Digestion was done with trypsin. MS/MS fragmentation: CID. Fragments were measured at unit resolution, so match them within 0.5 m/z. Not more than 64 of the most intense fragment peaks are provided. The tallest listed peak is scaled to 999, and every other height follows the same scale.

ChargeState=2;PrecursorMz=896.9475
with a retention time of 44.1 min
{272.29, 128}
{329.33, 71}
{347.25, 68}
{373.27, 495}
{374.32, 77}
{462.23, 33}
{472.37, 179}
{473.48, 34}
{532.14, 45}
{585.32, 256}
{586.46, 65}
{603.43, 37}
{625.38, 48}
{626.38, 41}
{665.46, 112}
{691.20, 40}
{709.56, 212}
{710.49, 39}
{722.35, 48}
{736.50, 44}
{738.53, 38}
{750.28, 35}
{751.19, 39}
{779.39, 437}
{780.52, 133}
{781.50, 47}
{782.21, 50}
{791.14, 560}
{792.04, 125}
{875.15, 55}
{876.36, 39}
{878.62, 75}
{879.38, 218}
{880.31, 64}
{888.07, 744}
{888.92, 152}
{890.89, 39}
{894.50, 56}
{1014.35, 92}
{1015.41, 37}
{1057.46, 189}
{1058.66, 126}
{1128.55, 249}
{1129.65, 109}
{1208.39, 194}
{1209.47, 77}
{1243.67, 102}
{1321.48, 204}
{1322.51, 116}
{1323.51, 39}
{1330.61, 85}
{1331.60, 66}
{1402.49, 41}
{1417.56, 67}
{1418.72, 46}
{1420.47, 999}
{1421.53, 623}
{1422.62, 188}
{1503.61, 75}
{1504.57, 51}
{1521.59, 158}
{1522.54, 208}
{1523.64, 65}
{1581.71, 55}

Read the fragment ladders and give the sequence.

Precursor neutral mass is 1791.880 Da (m/z 896.9475, charge state 2+).

y series, read from the C-terminus, starting from water plus a proton (19.018):
y2 272.29: +253.27 = a gap that may be P + R (this step gives no order)
y3 373.27: +100.98 = T
y4 472.37: +99.10 = V
y5 585.32: +112.95 = L/I
y6 722.35: +137.03 = H
y7 779.39: +57.04 = G
y8 894.50: +115.11 = D
y9 1057.46: +162.96 = Y
y10 1128.55: +71.09 = A
y11 1243.67: +115.12 = D
y12 1330.61: +86.94 = S
y13 1417.56: +86.95 = S
Gap between the last y ion and the whole peptide (MH+): 375.33 = unidentified residues

b ladder, read from the N-terminal end, beginning with a proton (1.007):
b ion 665.46: +664.45 = unidentified residues
b ion 736.50: +71.04 = A
b ion 1014.35: +277.85 = a gap that may be D + Y, or F + M, or M + M(+15.99) (this step gives no order)
b ion 1208.39: +194.04 = a gap that may be G + H, or P + P (this step gives no order)
b ion 1321.48: +113.09 = L/I
b ion 1420.47: +98.99 = V
b ion 1521.59: +101.12 = T
Remaining mass between the last b ion and MH+ - H2O: 253.29 = a gap that may be P + R (this step gives no order)

Putting the steps together: <375.33>SSDAYDGHLVT<253.27>. This is not a full sequence. Mass does not tell L from I, so L stands for either.

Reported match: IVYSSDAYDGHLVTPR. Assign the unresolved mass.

375.33 = IVY (calculated 375.216)
253.27 = PR (calculated 253.154)
Its calculated mass is 1791.879 Da, and the precursor gives 1791.880.

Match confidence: near certain
Peak annotations:
  272.29 y(2)
  373.27 y(3)
  374.32 y(3)+i
  472.37 y(4)
  473.48 y(4)+i
  532.14 b(5)-H2O
  585.32 y(5)
  586.46 y(5)+i
  665.46 b(6)
  709.56 y(13)^2
  722.35 y(6)
  736.50 b(7)
  779.39 y(7)
  780.52 y(7)+i
  791.14 y(14)^2
  888.07 prec-H2O^2
  894.50 y(8)
  1014.35 b(9)
  1015.41 b(9)+i
  1057.46 y(9)
  1058.66 y(9)+i
  1128.55 y(10)
  1129.65 y(10)+i
  1208.39 b(11)
  1209.47 b(11)+i
  1243.67 y(11)
  1321.48 b(12)
  1322.51 b(12)+i
  1330.61 y(12)
  1331.60 y(12)+i
  1402.49 b(13)-H2O
  1417.56 y(13)
  1418.72 y(13)+i
  1420.47 b(13)
  1421.53 b(13)+i
  1503.61 b(14)-H2O
  1504.57 b(14)-H2O+i
  1521.59 b(14)